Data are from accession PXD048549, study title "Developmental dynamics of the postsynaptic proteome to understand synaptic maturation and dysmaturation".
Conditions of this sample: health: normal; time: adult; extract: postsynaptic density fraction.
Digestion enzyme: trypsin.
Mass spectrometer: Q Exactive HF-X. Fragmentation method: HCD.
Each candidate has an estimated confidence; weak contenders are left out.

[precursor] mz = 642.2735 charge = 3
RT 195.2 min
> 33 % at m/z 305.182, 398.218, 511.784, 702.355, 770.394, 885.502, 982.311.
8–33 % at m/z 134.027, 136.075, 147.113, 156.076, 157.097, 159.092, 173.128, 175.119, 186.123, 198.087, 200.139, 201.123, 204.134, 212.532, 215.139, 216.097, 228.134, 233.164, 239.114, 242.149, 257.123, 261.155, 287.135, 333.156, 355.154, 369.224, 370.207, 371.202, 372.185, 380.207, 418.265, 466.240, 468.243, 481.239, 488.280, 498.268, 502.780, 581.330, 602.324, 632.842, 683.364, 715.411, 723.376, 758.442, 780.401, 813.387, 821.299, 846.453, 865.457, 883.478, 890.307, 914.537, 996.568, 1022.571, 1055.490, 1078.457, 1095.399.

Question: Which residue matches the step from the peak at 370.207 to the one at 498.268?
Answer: gap=128.061; residue=glutamine (Q); residue mass=128.059

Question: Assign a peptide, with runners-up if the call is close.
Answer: KEAESC(cm)DC(cm)LQGFQLTH
Reliability: secure
Other contenders: none

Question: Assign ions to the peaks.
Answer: 156.076 y1, 239.114 y2-H2O, 257.123 y2, 370.207 y3, 481.239 y4-NH3, 498.268 y4, 702.355 y6, 813.387 y7-NH3, 821.299 b7, 982.311 b8, 1095.399 b9

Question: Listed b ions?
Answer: b7, b8 and b9.

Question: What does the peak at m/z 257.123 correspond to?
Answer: The m/z 257.123 peak is y2, meaning the last 2 residues (TH), charge 1+.